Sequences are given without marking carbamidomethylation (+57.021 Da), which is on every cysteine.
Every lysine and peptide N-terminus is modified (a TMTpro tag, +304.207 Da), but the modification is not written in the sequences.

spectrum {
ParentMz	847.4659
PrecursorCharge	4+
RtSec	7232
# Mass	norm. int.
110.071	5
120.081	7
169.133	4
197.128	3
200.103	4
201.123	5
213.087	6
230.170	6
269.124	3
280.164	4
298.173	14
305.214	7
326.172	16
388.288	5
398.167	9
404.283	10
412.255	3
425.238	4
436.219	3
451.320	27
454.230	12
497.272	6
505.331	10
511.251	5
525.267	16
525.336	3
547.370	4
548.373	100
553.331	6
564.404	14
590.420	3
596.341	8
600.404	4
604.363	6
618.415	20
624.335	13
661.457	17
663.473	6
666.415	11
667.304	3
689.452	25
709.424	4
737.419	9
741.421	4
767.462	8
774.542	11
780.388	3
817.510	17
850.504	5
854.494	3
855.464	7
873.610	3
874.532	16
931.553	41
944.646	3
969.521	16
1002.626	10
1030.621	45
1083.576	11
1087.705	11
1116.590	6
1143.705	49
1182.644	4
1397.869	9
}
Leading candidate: TFITSDFM(ox)TGVPATPGNEIPVEVVLK (fairly high, 90%)
Mods: oxidation on M8 | Chemical formula: C142[13C]14H250N30[15N]4O46S | Monoisotopic mass: 3385.8340 Da | Error: +0.1 ppm | Explained intensity: 17% | Cleavages seen: 10 of 25 | Organism: Mus musculus | Precursor neutral mass: 3385.834 Da
What each peak is:
y(1)	451.320
y(2)	564.404
y(3)	663.473
y(7)	1087.705
b(2)	553.331
b(3)	666.415
b(4)	767.462
b(5)	854.494
b(6)	969.521
b(7)	1116.590
a(2)	525.336
imm. F	120.081
tag ion	305.214

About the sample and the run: Origin (species): Mus musculus. Sample details: material: chondrocytes; extract: total protein (unenriched); fraction: 07. Enzyme used for proteolysis: trypsin. Instrument = Orbitrap Fusion Lumos.